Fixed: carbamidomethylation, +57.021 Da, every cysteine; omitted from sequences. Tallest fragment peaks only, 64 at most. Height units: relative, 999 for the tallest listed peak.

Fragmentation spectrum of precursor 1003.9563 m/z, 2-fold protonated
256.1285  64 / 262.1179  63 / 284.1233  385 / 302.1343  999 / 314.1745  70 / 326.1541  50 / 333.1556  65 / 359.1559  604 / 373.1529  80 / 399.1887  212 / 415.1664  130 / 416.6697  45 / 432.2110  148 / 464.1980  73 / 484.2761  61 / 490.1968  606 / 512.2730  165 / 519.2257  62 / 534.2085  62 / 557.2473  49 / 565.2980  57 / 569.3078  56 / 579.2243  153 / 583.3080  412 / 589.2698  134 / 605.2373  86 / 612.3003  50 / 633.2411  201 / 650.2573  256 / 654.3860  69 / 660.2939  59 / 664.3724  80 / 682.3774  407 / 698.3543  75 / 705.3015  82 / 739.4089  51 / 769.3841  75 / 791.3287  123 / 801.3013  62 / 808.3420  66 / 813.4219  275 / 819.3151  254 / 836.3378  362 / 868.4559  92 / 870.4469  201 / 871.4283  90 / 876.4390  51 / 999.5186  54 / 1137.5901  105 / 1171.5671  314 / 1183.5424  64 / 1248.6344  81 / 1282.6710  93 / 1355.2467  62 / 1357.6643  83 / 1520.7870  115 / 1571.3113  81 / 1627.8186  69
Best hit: ADMNFAWPTAEIAVMGPEG - high, 90%
Calculated monoisotopic mass: 2005.8914 Da | Explained intensity: 61% | Bonds covered: 8 of 18 | Measured neutral mass: 2005.898 Da | Peptide ends: one end was not made by the enzyme
Peak identities: 302.1343 = y3, 359.1559 = y4, 490.1968 = y5, 589.2698 = y6, 660.2939 = y7, 1171.5671 = y12, 579.2243 = b5, 650.2573 = b6, 836.3378 = b7, 284.1233 = y3-H2O, 633.2411 = b6-NH3, 819.3151 = b7-NH3, 808.3420 = a7, 262.1179 = internal-NF, 333.1556 = internal-NFA, 399.1887 = internal-PTAE, 415.1664 = internal-MGPE, 464.1980 = internal-MNFA, 512.2730 = internal-PTAEI, 583.3080 = internal-PTAEIA

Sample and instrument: The sample under study is from Myxococcus xanthus. Conditions of this sample: material: cells; treatment: biotin 100 µM and cephalexin 35 µg/ml; time: 4 h; medium: 1% CTT liquid medium; extract: streptavidin enrichment of biotinylated proteins, on-bead tryptic digest. The digest was prepared with trypsin. Mass spectrometer Orbitrap Exploris 480, fragmentation HCD.